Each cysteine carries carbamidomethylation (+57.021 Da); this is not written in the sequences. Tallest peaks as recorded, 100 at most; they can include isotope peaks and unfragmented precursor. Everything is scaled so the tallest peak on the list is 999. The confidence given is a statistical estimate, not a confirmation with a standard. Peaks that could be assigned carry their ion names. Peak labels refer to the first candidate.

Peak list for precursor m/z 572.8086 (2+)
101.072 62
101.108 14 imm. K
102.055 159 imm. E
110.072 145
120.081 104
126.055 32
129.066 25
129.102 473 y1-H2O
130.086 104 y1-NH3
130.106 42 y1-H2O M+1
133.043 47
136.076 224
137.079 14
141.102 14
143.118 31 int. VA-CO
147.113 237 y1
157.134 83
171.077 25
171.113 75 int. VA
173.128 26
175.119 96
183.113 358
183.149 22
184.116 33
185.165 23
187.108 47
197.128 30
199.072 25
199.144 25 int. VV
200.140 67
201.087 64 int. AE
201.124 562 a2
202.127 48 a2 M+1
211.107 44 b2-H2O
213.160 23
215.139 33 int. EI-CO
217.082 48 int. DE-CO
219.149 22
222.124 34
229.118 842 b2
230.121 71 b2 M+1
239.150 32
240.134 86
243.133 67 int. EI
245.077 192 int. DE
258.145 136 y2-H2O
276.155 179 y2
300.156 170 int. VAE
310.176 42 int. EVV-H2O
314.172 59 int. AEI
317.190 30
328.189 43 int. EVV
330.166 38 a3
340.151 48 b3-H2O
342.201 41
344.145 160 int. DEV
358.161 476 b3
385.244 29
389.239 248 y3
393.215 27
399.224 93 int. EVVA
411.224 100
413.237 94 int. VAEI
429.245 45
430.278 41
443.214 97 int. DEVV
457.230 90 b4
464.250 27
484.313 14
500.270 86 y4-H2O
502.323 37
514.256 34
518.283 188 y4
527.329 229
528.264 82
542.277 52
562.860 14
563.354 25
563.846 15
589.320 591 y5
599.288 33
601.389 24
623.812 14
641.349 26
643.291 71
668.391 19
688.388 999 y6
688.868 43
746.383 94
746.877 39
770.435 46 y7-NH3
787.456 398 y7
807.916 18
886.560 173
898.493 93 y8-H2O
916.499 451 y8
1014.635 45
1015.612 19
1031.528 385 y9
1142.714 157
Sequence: LDEVVAEIEK, almost certain, 99%
Error: +0.3 ppm
Source protein: Short-chain dehydrogenase, putative (Tb05.30H13.140, Q57VE2)
Residues: 83-92
Observed mass: 1143.603 Da
Stretches of unproven order: none

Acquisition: Sample source (organism): Trypanosoma brucei. Sample conditions: material: cells; time: bloodstream form. The digest was prepared with trypsin. MS/MS acquired on Q Exactive. Note that fragments of known charge are reported as if singly charged.